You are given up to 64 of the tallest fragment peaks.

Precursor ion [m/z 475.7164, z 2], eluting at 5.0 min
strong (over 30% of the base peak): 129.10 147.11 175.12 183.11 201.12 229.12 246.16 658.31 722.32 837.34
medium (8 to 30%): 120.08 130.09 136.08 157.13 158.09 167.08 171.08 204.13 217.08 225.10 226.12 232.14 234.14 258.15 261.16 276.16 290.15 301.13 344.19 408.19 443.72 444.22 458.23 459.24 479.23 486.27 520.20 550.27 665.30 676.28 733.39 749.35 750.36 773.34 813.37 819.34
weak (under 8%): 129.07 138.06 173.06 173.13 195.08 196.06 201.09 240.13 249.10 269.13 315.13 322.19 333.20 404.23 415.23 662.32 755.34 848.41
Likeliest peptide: LDGDAAM[Oxidation]NK (confidence 99%)
Modified residues: oxidation on M7; Error: +0.8 ppm; Bond coverage: 8 of 8; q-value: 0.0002; Stretches of unproven order: none
Identified fragments:
147.11: y1
261.16: y2
408.19: y3
479.23: y4
550.27: y5
665.30: y6
722.32: y7
837.34: y8
229.12: b2
129.10: y1-H2O
130.09: y1-NH3
344.19: y3-CH4SO
415.23: y4-CH4SO
486.27: y5-CH4SO
658.31: y7-CH4SO
773.34: y8-CH4SO
201.12: a2
258.15: a3
443.72: parent-CH4SO^2
444.22: parent-CH4SO^2 13C

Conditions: The sample derives from Arabidopsis thaliana. The protease used was trypsin. The peptide ions were fragmented by HCD; the mass spectrometer was Orbitrap Exploris 480.